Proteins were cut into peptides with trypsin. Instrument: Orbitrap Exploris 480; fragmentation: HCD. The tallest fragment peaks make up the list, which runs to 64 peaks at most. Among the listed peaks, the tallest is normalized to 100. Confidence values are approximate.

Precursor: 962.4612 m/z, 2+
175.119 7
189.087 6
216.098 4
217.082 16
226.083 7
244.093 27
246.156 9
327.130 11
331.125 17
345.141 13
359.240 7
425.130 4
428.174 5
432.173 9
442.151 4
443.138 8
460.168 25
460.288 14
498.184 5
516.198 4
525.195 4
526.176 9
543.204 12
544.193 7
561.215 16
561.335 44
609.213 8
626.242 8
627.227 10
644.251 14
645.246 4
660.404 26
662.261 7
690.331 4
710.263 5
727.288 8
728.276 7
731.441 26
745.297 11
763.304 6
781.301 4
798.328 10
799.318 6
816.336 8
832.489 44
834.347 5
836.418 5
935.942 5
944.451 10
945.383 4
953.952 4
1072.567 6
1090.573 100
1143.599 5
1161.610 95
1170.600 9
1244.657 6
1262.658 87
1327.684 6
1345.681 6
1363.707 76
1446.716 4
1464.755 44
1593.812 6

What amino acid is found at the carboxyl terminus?
R, arginine.

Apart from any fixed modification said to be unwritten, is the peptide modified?
No.

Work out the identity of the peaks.
175.12 [y1 +R]; 246.16 [y2 +A]; 359.24 [y3 +L]; 460.29 [y4 +T]; 561.34 [y5 +T]; 660.40 [y6 +V]; 731.44 [y7 +A]; 832.49 [y8 +T]; 1090.57 [y10 +EE]; 1161.61 [y11 +A]; 1262.66 [y12 +T]; 1363.71 [y13 +T]; 1464.76 [y14 +T]; 217.08 [b2 +SE]; 331.13 [b3 +N]; 460.17 [b4 +E]; 561.22 [b5 +T]; 662.26 [b6 +T]; 763.30 [b7 +T]; 834.35 [b8 +A]; 1072.57 [y10-H2O]; 1143.60 [y11-H2O]; 1244.66 [y12-H2O]; 443.14 [b4-NH3]; 543.20 [b5-H2O]; 544.19 [b5-NH3]; 644.25 [b6-H2O]; 745.30 [b7-H2O]; 816.34 [b8-H2O]; 945.38 [b9-H2O]; 189.09 [a2]; 432.17 [a4]; 953.95 [prec-NH3++]; 216.10 [int. EN-CO]; 226.08 [int. EN-H2O]; 244.09 [int. EN]; 327.13 [int. NET-H2O]; 345.14 [int. NET]

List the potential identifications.
1) SENETTTAEETAVTTLAR (very high)

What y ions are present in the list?
y1, y2, y3, y4, y5, y6, y7, y8, y10, y11, y12, y13 and y14.

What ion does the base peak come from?
The peak at m/z 1090.573 belongs to y10, i.e. the last 10 residues (EETAVTTLAR), charge 1+.

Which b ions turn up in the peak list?
b2, b3, b4, b5, b6, b7 and b8.